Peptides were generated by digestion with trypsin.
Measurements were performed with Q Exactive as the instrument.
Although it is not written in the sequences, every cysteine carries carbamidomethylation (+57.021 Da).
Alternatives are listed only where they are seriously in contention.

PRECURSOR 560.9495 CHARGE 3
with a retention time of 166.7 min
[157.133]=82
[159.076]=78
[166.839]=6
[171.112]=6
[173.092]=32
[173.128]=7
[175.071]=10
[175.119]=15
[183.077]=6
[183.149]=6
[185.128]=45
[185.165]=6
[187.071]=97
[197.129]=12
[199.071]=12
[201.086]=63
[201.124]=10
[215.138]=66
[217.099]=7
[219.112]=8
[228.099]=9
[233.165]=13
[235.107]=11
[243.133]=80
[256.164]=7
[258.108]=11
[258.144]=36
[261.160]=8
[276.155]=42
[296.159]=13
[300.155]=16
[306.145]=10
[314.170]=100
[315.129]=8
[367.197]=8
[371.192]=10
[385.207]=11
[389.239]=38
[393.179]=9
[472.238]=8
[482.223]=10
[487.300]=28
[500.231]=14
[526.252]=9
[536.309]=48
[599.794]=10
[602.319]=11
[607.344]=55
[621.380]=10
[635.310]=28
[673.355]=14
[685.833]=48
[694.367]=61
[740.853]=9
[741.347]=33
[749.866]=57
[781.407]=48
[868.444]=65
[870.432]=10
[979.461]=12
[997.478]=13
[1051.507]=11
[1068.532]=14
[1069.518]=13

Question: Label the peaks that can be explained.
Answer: 276.155 -> y2, 389.239 -> y3, 536.309 -> y4, 607.344 -> y5, 694.367 -> y6, 781.407 -> y7, 868.444 -> y8, 997.478 -> y9, 1068.532 -> y10, 187.071 -> b2, 300.155 -> b3, 500.231 -> b5, 258.144 -> y2-H2O, 979.461 -> y9-H2O, 1051.507 -> y10-NH3, 526.252 -> y10-NH3++, 482.223 -> b5-H2O, 159.076 -> a2, 472.238 -> a5, 157.133 -> int AL-CO, 173.092 -> int EA-CO, 175.071 -> int SS, 183.077 -> int EA-H2O, 185.128 -> int AL, 201.086 -> int EA, 215.138 -> int EL-CO, 219.112 -> int AF, 233.165 -> int FI-CO, 243.133 -> int EL, 256.164 -> int ALA, 261.160 -> int FI, 296.159 -> int LEA-H2O, 306.145 -> int SAF, 314.170 -> int LEA, 385.207 -> int EALA, 393.179 -> int SSAF

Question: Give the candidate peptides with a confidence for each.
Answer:
  GELEALAESSSAFIEK [99%]

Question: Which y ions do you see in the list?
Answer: y2, y3, y4, y5, y6, y7, y8, y9 and y10.